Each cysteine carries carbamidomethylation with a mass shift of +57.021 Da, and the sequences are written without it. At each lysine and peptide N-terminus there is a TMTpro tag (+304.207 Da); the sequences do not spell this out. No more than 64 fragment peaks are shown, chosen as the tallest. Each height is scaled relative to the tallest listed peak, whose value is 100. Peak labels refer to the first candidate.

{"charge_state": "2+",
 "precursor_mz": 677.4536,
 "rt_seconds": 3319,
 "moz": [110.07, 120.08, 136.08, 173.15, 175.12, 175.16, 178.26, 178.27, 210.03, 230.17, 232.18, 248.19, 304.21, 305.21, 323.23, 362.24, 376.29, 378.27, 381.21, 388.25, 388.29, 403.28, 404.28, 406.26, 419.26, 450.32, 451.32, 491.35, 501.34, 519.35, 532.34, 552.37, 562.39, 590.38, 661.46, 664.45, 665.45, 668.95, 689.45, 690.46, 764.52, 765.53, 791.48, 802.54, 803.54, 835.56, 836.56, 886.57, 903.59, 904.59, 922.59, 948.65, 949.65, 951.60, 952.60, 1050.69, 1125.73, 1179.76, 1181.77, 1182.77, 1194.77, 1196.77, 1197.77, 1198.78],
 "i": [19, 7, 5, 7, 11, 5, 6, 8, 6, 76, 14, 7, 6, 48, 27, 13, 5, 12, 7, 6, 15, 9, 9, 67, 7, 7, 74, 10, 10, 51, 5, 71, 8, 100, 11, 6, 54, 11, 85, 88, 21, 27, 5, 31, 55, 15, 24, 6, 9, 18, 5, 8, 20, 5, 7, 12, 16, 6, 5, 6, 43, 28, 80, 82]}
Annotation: b3 = 590.38; b4 = 689.45; y1 = 451.32; y2 = 552.37; b1 = 406.26; y3 = 665.45; b2 = 519.35; intact tag = 305.21; b5 = 802.54; y4 = 764.52; y5 = 835.56; a1 = 378.27; a4 = 661.46; a2 = 491.35; b2-H2O = 501.34; b6 = 903.59; a3 = 562.39; y6 = 948.65
Likeliest peptide: TLAVITK [99%]
Mods: only the fixed ones
Elemental formula: C50[13C]14H114N10[15N]4O16
Calculated monoisotopic mass: 1352.8888 Da
Precursor mass error: +2.8 ppm
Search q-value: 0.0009
Protein: Dynamin-1-like protein (Dnm1l, Q8K1M6)
Protein's organism: Mus musculus
Residues the ladder does not order: none

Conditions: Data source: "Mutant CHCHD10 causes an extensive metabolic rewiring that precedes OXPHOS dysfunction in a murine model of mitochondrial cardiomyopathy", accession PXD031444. Material from Mus musculus was analysed. Conditions of this sample: material: heart. Protease used: trypsin. How were the spectra acquired? On Orbitrap Fusion Lumos, using HCD.